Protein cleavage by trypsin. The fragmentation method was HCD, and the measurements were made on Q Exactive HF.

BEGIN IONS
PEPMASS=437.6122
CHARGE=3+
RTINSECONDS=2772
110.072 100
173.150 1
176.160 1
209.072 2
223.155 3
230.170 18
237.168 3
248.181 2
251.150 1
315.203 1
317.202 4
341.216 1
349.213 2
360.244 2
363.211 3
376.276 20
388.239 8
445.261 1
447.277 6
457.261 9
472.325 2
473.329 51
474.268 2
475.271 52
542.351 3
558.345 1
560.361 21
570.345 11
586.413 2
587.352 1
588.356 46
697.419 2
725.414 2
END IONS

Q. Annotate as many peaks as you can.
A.
mz,ion
376.276,y1
473.329,y2
237.168,y2 2+
586.413,y3
317.202,b1
388.239,b2
475.271,b3
588.356,b4
725.414,b5
363.211,b5 2+
457.261,b3-H2O
570.345,b4-H2O
360.244,a2
447.277,a3
560.361,a4
697.419,a5
223.155,int(LH-CO)
251.150,int(LH)
110.072,H immonium
230.170,cleaved tag

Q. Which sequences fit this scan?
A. (+229.16)-SASLHLPK(+229.16)
How sure: 0.99
Next best: none

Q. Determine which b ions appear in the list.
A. b1, b2, b3, b4 and b5.

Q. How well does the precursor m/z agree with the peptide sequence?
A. We calculate m/z 437.6114, so the error is +1.8 ppm.

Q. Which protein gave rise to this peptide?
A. Alpha-1-antitrypsin (SERPINA1, P01009), residues 307 to 314.

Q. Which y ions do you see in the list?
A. y1, y2 and y3.